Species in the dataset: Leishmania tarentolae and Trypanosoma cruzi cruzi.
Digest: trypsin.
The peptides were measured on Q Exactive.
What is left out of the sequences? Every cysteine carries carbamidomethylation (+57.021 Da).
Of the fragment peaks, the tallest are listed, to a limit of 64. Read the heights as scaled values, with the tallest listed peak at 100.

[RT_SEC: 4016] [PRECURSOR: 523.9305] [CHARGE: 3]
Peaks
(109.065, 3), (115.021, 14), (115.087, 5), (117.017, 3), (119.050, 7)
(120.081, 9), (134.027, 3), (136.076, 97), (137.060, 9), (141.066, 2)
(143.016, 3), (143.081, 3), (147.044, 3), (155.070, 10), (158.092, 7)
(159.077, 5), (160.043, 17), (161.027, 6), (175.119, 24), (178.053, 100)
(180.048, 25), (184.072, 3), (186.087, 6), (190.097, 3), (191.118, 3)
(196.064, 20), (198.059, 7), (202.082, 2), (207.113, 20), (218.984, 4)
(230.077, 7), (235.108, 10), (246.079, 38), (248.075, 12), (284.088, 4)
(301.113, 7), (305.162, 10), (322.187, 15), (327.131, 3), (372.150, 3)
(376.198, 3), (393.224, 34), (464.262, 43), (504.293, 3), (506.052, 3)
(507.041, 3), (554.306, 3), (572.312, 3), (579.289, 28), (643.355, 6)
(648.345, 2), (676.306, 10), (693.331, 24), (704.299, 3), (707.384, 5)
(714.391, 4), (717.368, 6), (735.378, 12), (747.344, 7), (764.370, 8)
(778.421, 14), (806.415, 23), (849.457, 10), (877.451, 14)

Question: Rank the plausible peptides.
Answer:
1. YALRGSSAANDAAFR (99%)

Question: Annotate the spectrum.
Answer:
| m/z | ion |
|---|---|
| 115.087 | int. AA-CO |
| 120.081 | F immonium |
| 136.076 | Y immonium |
| 141.066 | int. SA-H2O |
| 143.081 | int. AA |
| 158.092 | y1-NH3 |
| 159.077 | int. SA |
| 175.119 | y1 |
| 186.087 | int. AN |
| 202.082 | int. ND-CO |
| 207.113 | a2 |
| 230.077 | int. ND |
| 235.108 | b2 |
| 301.113 | int. AND |
| 305.162 | y2-NH3 |
| 322.187 | y2 |
| 372.150 | int. AAND |
| 376.198 | y3-NH3 |
| 393.224 | y3 |
| 464.262 | y4 |
| 504.293 | b4 |
| 579.289 | y5 |
| 648.345 | b6 |
| 676.306 | y6-NH3 |
| 693.331 | y6 |
| 707.384 | a7 |
| 717.368 | b7-H2O |
| 735.378 | b7 |
| 747.344 | y7-NH3 |
| 764.370 | y7 |
| 778.421 | a8 |
| 806.415 | b8 |
| 849.457 | a9 |
| 877.451 | b9 |

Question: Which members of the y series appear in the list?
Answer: y1, y2, y3, y4, y5, y6 and y7.

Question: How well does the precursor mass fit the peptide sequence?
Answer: Against the calculated m/z of 523.9305, the error is +0.1 ppm.